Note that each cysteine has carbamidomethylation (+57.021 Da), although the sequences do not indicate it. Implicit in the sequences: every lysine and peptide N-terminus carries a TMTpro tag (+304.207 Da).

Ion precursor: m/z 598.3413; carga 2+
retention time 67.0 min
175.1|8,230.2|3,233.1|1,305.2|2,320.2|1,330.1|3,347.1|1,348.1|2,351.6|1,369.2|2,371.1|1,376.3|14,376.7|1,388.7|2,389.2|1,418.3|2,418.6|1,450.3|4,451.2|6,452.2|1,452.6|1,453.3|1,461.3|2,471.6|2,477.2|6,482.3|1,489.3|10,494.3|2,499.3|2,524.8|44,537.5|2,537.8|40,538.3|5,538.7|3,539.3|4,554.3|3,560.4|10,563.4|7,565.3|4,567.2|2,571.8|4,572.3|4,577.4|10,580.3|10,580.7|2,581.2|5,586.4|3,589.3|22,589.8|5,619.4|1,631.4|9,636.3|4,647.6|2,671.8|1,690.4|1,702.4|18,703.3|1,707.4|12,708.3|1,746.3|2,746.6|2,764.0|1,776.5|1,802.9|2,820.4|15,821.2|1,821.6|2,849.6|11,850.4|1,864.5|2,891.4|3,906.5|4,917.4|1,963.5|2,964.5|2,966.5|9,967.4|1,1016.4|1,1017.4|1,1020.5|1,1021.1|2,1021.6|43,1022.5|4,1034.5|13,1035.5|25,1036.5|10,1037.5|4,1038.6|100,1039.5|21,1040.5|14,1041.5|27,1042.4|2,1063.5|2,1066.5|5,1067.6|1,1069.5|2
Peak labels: 175.1 y1 +R | 494.3 y4 +FGD | 565.3 y5 +A | 636.3 y6 +A | 707.4 y7 +A | 820.4 y8 +I | 376.3 b1 +A | 489.3 b2 +I | 560.4 b3 +A | 631.4 b4 +A | 702.4 b5 +A | 849.6 b6 +F | 906.5 b7 +G | 1021.6 b8 +D | 330.1 y3-NH3 | 477.2 y4-NH3 | 589.3 p-H2O^2 | 703.3 b5+i | 708.3 y7+i | 850.4 b6+i | 1022.5 b8+i
Potential peptides:
1. AIAAAFGDR, 0.99
PTMs: only the fixed ones; Intensity explained: 30%; Bond coverage: 8 of 8; Protein: Hydrolase, putative (KY5_6755c, A0A291QJZ1); Protein positions: 243-251; Species: Streptomyces formicae

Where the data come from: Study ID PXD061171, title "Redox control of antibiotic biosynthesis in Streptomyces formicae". This sample is of Streptomyces formicae origin. Sample details: material: whole-cell biomass; medium: SFM agar; time: 5 days growth. Proteins were cut into peptides with trypsin. Acquired on Orbitrap Eclipse with CID. Fragment tolerance: 0.5 m/z.